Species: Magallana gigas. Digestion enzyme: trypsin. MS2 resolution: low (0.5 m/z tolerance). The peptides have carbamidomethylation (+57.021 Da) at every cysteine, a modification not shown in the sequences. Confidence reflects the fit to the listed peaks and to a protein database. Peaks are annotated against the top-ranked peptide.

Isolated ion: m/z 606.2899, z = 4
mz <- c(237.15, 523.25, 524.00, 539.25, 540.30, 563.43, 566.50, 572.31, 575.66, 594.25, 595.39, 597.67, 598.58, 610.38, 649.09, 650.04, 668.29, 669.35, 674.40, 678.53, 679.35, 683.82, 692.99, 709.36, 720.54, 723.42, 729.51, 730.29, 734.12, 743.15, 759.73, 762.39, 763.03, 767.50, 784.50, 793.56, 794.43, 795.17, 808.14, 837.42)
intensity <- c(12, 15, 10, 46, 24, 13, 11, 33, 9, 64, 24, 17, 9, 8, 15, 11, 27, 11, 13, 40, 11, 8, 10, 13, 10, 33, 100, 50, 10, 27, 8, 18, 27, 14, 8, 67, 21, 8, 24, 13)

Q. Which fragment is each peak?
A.
540.30 → y4
668.29 → y5
767.50 → y6
563.43 → y9²⁺
678.53 → y11²⁺
743.15 → y12²⁺
793.56 → y13²⁺
572.31 → y14³⁺
729.51 → y18³⁺
237.15 → b2
594.25 → b5
709.36 → b6
837.42 → b7
763.03 → b13²⁺
523.25 → y4-NH3
784.50 → y13-H2O²⁺
595.39 → b5 M+1
669.35 → y5 M+1

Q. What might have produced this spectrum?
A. HVLEDDKTETEVQMVQHMPR (confident)

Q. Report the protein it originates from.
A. Uncharacterized protein (CGI_10028468, K1S2Y0), residues 271 to 290 (other genes whose proteins hold it: 1).

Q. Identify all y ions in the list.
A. y4, y5, y6, y9, y11, y12, y13, y14 and y18.

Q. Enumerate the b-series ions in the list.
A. b2, b5, b6, b7 and b13.

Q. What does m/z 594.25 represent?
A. m/z: 594.25 | Ion: b5 | Description: the first 5 residues (HVLED), charge 1+